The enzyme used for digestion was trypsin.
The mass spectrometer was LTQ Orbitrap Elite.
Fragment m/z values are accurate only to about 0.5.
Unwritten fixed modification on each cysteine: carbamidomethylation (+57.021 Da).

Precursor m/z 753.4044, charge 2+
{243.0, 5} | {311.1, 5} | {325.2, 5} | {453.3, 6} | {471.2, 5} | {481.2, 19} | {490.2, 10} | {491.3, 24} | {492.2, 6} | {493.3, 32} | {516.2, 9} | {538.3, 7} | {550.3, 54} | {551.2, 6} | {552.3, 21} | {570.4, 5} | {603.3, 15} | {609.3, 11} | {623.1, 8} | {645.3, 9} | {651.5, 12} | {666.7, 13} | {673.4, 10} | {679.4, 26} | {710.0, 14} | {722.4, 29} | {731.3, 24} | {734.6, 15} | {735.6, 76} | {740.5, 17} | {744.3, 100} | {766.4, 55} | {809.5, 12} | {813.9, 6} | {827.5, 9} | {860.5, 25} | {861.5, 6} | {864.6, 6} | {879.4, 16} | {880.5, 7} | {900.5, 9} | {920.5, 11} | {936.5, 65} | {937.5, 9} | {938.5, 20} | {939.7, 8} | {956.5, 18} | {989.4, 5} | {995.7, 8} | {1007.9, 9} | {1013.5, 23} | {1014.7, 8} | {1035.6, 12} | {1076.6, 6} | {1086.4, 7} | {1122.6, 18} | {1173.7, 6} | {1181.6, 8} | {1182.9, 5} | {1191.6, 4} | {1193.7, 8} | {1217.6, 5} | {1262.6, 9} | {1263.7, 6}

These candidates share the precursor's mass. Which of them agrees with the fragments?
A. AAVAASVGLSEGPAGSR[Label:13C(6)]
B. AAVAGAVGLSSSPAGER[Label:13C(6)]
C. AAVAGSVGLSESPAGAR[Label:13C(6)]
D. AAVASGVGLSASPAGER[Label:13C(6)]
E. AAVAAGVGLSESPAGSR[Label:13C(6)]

It's A: AAVAASVGLSEGPAGSR[Label:13C(6)].

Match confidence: 99%
Interpreted peaks: 325.2 (y_3); 493.3 (y_5); 550.3 (y_6); 679.4 (y_7); 766.4 (y_8); 879.4 (y_9); 936.5 (y_10); 1035.6 (y_11); 1122.6 (y_12); 1193.7 (y_13); 471.2 (b_6); 570.4 (b_7); 740.5 (b_9); 827.5 (b_10); 956.5 (b_11); 1013.5 (b_12); 1181.6 (b_14); 673.4 (y_15-H2O++); 453.3 (b_6-H2O); 552.3 (b_7-H2O); 609.3 (b_8-H2O); 722.4 (b_9-H2O); 809.5 (b_10-H2O); 938.5 (b_11-H2O); 744.3 (parent-H2O++); 551.2 (y_6 M+1); 880.5 (y_9 M+1); 937.5 (y_10 M+1); 939.7 (b_11-H2O M+1); 1014.7 (b_12 M+1)